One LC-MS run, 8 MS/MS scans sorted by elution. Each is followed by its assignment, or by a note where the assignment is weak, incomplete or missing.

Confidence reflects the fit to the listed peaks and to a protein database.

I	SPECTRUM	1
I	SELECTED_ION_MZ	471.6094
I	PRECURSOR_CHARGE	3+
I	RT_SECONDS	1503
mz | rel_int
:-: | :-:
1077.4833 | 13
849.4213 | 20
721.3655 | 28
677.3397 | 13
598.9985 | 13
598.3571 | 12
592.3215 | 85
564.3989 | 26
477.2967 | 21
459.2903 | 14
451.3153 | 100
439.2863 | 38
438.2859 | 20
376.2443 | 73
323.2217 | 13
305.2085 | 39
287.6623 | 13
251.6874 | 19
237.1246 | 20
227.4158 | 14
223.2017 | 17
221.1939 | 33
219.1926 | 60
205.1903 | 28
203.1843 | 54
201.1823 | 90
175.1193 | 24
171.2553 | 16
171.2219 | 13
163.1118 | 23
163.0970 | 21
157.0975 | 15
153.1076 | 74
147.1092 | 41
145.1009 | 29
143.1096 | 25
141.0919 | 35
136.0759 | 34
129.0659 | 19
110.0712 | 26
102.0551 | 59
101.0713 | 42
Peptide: [iTRAQ8plex]-ATDEQLK[iTRAQ8plex] (almost certain, 99%)
Elemental formula: C47[13C]14H105N15[15N]2O20
Monoisotopic mass: 1411.8132 Da
Explained peaks: 101.0713: immonium Q, 102.0551: immonium E, 305.2085: cleaved tag, 376.2443: b1, 451.3153: y1, 477.2967: b2, 564.3989: y2, 592.3215: b3, 721.3655: b4, 849.4213: b5

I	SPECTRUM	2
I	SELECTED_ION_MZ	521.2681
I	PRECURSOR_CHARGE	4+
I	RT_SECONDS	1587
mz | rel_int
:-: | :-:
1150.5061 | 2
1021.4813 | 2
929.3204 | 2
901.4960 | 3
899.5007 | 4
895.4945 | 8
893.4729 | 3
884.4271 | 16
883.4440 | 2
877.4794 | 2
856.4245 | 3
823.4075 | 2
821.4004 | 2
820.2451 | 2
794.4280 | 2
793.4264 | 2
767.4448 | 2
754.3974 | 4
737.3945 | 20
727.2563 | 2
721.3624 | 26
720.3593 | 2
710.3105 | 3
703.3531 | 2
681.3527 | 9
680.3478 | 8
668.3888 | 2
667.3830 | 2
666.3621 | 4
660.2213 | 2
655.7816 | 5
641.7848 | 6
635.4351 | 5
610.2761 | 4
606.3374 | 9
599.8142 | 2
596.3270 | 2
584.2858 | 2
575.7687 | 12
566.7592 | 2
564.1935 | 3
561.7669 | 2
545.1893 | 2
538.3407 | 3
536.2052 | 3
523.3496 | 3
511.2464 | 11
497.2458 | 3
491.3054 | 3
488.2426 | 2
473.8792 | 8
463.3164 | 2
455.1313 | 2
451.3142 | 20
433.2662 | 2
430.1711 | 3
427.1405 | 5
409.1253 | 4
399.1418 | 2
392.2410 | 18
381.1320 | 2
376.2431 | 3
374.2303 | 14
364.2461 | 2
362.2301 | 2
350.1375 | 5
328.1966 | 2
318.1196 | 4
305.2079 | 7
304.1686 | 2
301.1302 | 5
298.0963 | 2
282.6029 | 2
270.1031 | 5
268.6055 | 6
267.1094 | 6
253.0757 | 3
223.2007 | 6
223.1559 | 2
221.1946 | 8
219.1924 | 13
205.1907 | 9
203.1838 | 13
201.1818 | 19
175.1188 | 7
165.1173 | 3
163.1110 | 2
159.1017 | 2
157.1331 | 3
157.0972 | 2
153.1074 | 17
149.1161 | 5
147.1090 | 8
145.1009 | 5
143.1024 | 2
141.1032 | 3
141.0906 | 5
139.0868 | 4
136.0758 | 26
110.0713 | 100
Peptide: [iTRAQ8plex]-SVDDYHEC[Carbamidomethyl]HLAK[iTRAQ8plex] (almost certain, 99%)
Elemental formula: C76[13C]14H140N24[15N]2O28S
Monoisotopic mass: 2081.0461 Da
Explained peaks: 110.0713: immonium H, 136.0758: immonium Y, 267.1094: HE internal, 298.0963: C[Carbamidomethyl]H internal, 301.1302: YH internal, 305.2079: cleaved tag, 364.2461: a1, 392.2410: b1, 430.1711: YHE internal, 451.3142: y1, 463.3164: a2, 491.3054: b2, 511.2464: b6²⁺, 564.1935: HEC[Carbamidomethyl]H internal, 566.7592: b7-H2O²⁺, 575.7687: b7²⁺, 599.8142: y7²⁺, 606.3374: b3, 635.4351: y3, 655.7816: b8²⁺, 681.3527: y8²⁺, 703.3531: b4-H2O, 721.3624: b4, 856.4245: a5, 884.4271: b5, 1021.4813: b6, 1150.5061: b7

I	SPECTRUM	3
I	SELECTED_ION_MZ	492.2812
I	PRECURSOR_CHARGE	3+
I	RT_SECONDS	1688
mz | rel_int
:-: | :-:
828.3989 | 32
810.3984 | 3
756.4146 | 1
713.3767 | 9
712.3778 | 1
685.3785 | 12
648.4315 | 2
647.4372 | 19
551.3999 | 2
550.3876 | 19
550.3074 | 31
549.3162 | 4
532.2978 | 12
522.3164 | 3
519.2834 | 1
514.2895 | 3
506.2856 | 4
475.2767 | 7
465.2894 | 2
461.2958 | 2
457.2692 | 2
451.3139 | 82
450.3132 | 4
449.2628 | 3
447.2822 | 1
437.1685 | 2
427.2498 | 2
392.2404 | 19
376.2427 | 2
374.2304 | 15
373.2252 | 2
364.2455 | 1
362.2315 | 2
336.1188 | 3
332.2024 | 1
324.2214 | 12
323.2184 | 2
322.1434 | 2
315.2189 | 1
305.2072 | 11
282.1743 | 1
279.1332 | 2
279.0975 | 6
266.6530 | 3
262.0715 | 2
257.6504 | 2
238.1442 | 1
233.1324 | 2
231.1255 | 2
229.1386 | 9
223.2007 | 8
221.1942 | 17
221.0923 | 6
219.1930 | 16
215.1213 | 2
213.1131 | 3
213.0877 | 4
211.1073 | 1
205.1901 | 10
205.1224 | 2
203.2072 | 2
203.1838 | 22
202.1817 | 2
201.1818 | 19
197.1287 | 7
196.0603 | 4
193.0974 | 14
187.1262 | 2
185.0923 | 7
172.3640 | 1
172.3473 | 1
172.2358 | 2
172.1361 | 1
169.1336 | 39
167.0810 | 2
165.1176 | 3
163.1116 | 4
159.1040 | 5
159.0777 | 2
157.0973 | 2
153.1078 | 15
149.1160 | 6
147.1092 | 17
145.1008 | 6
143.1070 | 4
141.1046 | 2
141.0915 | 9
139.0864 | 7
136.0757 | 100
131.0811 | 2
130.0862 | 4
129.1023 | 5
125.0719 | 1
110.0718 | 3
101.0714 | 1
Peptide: [iTRAQ8plex]-STGYDPVK[iTRAQ8plex] (almost certain, 98%)
Elemental formula: C52[13C]14H107N15[15N]2O20
Monoisotopic mass: 1473.8289 Da
Explained peaks: 136.0757: immonium Y, 169.1336: PV-CO internal, 185.0923: DP-CO internal, 193.0974: GY-CO internal, 197.1287: PV internal, 213.0877: DP internal, 221.0923: GY internal, 279.0975: YD internal, 324.2214: y3²⁺, 336.1188: GYD internal, 364.2455: a1, 373.2252: y4-NH3²⁺, 392.2404: b1, 451.3139: y1, 465.2894: a2, 475.2767: b2-H2O, 522.3164: a3, 532.2978: b3-H2O, 550.3074: b3, 550.3876: y2, 647.4372: y3, 685.3785: a4, 713.3767: b4, 810.3984: b5-H2O, 828.3989: b5

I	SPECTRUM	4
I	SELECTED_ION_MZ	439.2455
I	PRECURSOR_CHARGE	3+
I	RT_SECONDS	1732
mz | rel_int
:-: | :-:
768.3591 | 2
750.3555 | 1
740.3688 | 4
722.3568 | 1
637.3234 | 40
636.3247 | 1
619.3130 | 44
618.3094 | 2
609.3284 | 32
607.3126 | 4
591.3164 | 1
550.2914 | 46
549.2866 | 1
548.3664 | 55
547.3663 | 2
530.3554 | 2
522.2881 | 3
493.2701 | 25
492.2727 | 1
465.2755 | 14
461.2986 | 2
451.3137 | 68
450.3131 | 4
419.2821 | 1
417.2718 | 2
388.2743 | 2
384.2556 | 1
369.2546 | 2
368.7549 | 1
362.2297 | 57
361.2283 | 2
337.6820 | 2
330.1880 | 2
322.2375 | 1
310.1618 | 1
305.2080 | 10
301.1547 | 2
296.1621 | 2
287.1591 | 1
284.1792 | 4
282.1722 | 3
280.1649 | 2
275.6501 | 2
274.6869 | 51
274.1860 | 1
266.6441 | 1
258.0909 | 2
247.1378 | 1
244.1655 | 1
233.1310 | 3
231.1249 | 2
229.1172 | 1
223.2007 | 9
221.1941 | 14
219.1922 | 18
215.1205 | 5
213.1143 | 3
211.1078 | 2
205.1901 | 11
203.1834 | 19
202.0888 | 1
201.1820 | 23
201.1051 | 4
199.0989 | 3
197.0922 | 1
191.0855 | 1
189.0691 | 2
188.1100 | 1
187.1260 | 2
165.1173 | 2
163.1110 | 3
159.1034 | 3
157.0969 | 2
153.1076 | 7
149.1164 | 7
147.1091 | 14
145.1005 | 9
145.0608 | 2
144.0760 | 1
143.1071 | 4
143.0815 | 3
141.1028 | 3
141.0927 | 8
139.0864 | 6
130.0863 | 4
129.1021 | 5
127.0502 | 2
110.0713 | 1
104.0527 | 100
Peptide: [iTRAQ8plex]-GMGSMPK[iTRAQ8plex] (almost certain, 99%)
Elemental formula: C42[13C]14H98N14[15N]2O15S2
Monoisotopic mass: 1314.7249 Da
Explained peaks: 104.0527: immonium M, 127.0502: GS-H2O internal, 145.0608: GS internal, 189.0691: MG internal, 274.6869: y2²⁺, 305.2080: cleaved tag, 362.2297: b1, 451.3137: y1, 465.2755: a2, 493.2701: b2, 530.3554: y2-H2O, 548.3664: y2, 550.2914: b3, 609.3284: a4, 619.3130: b4-H2O, 637.3234: b4, 740.3688: a5, 750.3555: b5-H2O, 768.3591: b5

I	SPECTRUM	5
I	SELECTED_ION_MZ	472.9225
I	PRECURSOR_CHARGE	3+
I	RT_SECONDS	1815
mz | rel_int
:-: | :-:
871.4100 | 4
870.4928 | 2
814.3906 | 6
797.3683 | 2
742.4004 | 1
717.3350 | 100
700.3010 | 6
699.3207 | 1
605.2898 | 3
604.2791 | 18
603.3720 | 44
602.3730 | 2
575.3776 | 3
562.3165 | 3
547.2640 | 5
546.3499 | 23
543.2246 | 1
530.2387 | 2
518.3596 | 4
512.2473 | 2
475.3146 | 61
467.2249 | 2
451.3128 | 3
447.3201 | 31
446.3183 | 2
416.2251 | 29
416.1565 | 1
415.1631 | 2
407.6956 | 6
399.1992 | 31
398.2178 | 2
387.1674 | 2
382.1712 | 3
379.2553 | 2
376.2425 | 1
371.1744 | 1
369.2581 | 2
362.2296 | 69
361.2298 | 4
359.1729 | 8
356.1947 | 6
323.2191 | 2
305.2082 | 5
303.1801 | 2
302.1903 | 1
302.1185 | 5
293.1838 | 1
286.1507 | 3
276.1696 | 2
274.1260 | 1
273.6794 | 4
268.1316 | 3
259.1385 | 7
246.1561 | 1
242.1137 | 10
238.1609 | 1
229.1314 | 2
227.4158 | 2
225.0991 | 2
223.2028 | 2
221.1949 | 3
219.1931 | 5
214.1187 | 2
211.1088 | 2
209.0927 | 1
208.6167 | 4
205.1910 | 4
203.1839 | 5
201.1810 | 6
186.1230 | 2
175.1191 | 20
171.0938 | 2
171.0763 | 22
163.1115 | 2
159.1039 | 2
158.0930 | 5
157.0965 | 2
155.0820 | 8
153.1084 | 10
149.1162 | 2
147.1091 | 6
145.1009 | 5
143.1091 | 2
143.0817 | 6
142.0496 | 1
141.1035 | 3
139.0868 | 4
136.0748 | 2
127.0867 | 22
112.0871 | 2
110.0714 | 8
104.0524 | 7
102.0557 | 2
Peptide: unknown

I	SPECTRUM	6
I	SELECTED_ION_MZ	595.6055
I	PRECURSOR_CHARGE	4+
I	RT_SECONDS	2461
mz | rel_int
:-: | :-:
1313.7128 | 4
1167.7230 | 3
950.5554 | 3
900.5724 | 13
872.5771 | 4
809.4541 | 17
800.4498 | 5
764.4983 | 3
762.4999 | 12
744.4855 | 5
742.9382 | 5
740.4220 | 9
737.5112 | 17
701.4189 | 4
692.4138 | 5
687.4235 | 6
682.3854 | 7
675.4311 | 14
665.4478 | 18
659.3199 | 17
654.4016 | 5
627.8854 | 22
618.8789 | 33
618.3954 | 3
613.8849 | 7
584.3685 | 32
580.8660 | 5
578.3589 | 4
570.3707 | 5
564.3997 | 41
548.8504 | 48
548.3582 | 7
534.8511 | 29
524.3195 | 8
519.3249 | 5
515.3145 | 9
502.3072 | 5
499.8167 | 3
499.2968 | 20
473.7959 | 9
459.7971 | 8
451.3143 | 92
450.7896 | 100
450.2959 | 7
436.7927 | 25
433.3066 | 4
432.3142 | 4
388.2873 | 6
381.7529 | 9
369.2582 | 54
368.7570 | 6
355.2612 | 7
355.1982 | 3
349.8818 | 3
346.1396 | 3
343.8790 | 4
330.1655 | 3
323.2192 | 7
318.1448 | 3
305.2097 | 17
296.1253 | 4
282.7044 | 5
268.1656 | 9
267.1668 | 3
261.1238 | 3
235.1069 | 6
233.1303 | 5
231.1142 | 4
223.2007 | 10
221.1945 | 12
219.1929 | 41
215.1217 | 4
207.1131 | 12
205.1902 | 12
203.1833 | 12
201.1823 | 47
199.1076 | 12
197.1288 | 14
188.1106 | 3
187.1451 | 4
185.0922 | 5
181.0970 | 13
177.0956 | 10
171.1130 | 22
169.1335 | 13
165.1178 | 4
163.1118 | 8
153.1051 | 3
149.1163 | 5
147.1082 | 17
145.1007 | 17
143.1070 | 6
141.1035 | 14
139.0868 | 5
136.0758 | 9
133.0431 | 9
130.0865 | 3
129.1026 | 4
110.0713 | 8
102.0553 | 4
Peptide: [iTRAQ8plex]-K[iTRAQ8plex]YPVASFTDPTLK[iTRAQ8plex] (almost certain, 99%)
Elemental formula: C90[13C]21H179N24[15N]3O29
Monoisotopic mass: 2378.3978 Da
Explained peaks: 136.0758: immonium Y, 169.1335: PV-CO internal, 171.1130: VA internal, 181.0970: PT-H2O internal, 197.1288: PV internal, 199.1076: PT internal, 207.1131: SF-CO internal, 235.1069: SF internal, 261.1238: YP internal, 268.1656: PVA internal, 282.7044: y2²⁺, 305.2097: cleaved tag, 355.1982: PVAS internal, 369.2582: b1²⁺, 381.7529: y4²⁺, 433.3066: y1-H2O, 450.7896: b2²⁺, 451.3143: y1, 548.8504: b4²⁺, 564.3997: y2, 584.3685: b5²⁺, 618.8789: b6-H2O²⁺, 627.8854: b6²⁺, 665.4478: y3, 692.4138: b7-H2O²⁺, 701.4189: b7²⁺, 737.5112: b1, 740.4220: y11²⁺, 742.9382: b8-H2O²⁺, 744.4855: y4-H2O, 762.4999: y4, 800.4498: b9-H2O²⁺, 809.4541: b9²⁺, 872.5771: a2, 900.5724: b2, 1167.7230: b5

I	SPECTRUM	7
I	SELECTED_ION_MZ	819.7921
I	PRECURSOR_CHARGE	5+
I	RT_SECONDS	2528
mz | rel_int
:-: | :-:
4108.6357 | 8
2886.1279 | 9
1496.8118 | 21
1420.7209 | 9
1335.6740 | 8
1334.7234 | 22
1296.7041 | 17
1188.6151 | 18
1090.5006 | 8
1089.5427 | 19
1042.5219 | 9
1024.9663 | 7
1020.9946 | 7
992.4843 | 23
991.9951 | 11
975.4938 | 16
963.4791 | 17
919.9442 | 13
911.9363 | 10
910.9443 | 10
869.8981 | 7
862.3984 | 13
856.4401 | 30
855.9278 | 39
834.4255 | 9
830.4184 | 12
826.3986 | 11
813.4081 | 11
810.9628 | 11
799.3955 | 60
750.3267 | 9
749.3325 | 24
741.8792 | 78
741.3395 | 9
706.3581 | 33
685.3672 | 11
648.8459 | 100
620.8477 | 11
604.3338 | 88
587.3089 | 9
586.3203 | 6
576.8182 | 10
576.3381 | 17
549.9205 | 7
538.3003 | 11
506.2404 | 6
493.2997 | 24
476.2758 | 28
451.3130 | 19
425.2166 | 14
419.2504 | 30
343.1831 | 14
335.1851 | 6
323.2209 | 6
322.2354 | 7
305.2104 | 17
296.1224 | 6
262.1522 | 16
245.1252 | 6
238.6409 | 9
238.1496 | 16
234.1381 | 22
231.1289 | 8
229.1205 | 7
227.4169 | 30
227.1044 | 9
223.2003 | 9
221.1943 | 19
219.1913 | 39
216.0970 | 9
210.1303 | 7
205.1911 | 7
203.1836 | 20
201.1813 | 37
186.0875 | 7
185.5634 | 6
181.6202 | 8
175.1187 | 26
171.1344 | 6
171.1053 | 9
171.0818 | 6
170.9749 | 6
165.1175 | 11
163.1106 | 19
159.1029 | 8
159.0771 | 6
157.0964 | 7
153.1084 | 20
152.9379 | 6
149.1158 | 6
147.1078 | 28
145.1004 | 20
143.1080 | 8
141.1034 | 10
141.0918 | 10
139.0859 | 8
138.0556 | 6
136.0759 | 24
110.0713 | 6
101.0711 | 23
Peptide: none found

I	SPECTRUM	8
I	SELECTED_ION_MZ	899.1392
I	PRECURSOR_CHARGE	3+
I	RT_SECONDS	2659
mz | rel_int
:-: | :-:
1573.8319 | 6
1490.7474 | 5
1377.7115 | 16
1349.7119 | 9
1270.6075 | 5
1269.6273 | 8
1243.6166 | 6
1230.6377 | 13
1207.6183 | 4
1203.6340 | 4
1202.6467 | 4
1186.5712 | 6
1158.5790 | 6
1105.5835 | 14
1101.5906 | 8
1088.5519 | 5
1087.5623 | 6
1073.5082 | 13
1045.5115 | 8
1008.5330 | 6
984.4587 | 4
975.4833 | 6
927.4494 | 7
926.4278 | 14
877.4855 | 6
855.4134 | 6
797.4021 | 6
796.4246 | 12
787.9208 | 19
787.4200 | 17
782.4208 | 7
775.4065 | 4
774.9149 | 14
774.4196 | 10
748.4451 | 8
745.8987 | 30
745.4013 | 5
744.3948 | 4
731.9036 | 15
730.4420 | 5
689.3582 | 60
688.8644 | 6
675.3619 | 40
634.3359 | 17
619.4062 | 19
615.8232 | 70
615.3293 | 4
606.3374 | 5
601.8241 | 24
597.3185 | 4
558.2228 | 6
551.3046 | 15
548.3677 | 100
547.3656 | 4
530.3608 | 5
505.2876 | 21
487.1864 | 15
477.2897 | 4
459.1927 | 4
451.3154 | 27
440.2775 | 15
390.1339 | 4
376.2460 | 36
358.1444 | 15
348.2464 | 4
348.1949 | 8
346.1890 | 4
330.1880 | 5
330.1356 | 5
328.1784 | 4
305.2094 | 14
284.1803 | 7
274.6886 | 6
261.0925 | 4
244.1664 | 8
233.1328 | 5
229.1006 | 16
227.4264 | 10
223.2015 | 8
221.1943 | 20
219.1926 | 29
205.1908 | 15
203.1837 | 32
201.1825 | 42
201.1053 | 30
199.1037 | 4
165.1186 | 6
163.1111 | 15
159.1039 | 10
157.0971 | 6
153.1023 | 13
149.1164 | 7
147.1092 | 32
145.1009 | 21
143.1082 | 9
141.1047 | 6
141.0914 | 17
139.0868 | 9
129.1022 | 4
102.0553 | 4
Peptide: unidentified

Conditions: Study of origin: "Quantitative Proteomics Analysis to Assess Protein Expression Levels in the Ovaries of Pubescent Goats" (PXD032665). Sample species: Capra hircus. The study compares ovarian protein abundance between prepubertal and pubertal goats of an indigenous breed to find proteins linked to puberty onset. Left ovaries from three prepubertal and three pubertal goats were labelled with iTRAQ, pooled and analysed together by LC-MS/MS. The sample: strain: Anhui white goat; material: ovary; itraq mix: prepubertal and pubertal ovaries. Digestion enzyme: trypsin. Tandem mass spectra were obtained on Q Exactive HF.